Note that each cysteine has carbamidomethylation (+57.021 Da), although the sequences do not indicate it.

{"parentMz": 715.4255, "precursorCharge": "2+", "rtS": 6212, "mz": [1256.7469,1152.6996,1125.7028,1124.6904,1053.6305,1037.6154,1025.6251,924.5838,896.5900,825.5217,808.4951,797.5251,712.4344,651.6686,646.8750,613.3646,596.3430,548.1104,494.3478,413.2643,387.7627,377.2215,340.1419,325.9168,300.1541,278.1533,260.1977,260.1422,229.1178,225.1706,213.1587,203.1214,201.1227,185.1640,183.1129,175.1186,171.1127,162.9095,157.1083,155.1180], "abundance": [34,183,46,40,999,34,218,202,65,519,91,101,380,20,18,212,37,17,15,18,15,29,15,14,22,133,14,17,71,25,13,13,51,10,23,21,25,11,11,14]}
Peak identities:
- int VL-CO, 185.16
- int EV-CO, 201.12
- int VL, 213.16
- int EV, 229.12
- y2-H2O, 260.14
- y2, 278.15
- y3, 377.22
- b7 2+, 413.26
- b5-NH3, 596.34
- b5, 613.36
- b6, 712.43
- a7, 797.53
- b7-NH3, 808.50
- b7, 825.52
- a8, 896.59
- b8, 924.58
- b9, 1053.63
- b10, 1152.70
Putative IDs:
1. RLITEVLVEVMK	confident
Modified residues: none
Error: -0.7 ppm
Explained intensity: 82%
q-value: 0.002
Observed mass: 1428.836 Da
Residues the ladder does not order: R1-E5, M11-K12

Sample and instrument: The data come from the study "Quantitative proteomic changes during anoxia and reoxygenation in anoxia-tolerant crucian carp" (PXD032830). The sample: organism: Carassius carassius. The peptides come from proteins digested with trypsin. Which instrument? Q Exactive.